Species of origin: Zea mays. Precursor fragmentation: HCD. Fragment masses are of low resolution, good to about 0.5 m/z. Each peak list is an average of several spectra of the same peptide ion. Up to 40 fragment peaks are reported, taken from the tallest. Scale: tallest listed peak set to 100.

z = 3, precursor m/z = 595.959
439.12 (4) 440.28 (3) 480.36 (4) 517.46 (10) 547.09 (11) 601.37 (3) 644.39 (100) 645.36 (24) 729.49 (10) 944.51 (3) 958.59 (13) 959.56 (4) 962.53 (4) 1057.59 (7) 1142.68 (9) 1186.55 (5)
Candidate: RQETEPSNDELDPKK 0.90
Molecular formula: C73H120N22O30; Calculated mass: 1784.8541 Da; Cleavages seen: 4 of 14; Order taken from the database: R1-E5, P6-S7, N8-D9, L11-K15
Fragment matches: 729.49 y(6), 958.59 y(8), 1142.68 y(10), 644.39 b(5), 1057.59 b(9), 1186.55 b(10), 645.36 b(5) 13C, 959.56 y(8) 13C